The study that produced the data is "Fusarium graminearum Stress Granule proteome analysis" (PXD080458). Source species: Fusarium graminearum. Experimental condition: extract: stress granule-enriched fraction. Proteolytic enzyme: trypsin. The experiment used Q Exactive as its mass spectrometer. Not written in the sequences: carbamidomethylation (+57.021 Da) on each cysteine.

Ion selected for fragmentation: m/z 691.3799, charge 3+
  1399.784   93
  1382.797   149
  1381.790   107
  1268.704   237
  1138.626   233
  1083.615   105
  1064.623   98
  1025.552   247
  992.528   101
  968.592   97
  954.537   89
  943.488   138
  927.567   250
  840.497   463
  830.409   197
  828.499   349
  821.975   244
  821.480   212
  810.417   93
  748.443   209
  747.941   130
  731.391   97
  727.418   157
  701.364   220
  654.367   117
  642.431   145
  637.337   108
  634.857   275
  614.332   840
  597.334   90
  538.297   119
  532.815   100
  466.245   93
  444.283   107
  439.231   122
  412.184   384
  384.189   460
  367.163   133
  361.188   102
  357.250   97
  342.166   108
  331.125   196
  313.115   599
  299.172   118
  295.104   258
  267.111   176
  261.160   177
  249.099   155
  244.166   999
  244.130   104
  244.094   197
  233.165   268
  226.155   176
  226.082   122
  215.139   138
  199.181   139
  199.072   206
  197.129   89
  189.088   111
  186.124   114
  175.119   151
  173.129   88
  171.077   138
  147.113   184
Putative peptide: ESNVFIIGQDKPWISLPK selected as M+1
Assignment confidence: 99%
Molecular formula: C97H151N23O27
Calculated mass: 2070.1150 Da
Intensity explained: 44%
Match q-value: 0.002
Precursor neutral mass: 2071.118 Da (M+1 peak)
Residues the ladder does not order: E1-N3, G8-Q9, P12-I14
Annotation:
244.166 y2
313.115 b3-H2O
840.497 y7
412.184 b4-H2O
634.857 y11++
821.975 y14++ isotope
1268.704 y11
821.480 y14++
748.443 y13++ isotope
199.072 b2-H2O
331.125 b3
147.113 y1
226.155 y2-H2O
1382.797 y12 isotope
747.941 y13++
299.172 int. IGQ
189.088 a2
444.283 y4
1381.790 y12
1083.615 y9
361.188 int. NVF
357.250 y3
968.592 y8
597.334 y10-H2O++